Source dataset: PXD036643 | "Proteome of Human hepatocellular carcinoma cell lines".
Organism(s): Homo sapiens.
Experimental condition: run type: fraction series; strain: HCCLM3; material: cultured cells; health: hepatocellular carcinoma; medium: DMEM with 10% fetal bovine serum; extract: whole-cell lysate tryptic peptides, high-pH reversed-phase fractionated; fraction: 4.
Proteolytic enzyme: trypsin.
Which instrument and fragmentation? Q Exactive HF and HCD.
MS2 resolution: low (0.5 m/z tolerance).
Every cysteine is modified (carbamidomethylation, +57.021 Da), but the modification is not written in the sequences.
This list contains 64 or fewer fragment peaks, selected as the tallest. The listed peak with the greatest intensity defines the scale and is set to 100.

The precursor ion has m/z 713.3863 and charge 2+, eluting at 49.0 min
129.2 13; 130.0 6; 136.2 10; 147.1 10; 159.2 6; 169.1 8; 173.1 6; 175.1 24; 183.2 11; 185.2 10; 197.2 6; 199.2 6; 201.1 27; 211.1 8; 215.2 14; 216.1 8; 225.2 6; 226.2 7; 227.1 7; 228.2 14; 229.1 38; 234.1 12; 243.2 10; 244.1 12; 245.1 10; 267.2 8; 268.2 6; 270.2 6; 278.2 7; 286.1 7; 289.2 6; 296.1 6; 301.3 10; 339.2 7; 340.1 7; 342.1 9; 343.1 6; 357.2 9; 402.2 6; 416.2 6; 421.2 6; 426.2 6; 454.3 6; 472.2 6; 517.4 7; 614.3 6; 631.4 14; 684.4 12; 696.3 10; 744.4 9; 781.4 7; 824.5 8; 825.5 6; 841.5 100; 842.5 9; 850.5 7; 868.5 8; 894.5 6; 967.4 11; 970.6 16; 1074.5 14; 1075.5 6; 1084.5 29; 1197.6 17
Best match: VELNEPLNTLQR, very high
PTMs: none
Theoretical neutral mass: 1424.7623 Da
Matched intensity: 47%
Cleavages seen: 9 of 11
From protein: Oxysterol-binding protein-related protein 3 (OSBPL3, Q9H4L5)
Position in protein: 547-558
Termini: one end was not made by the enzyme
Order not shown by the fragments: V1-E2, L10-Q11
Identified fragments: 175.1 (y1+), 416.2 (y3+), 517.4 (y4+), 631.4 (y5+), 744.4 (y6+), 841.5 (y7+), 421.2 (y7++), 970.6 (y8+), 1084.5 (y9+), 1197.6 (y10+), 229.1 (b2+), 342.1 (b3+), 286.1 (y2-NH3+), 614.3 (y5-NH3+), 824.5 (y7-NH3+), 211.1 (b2-H2O+), 201.1 (a2+), 842.5 (y7+ isotope)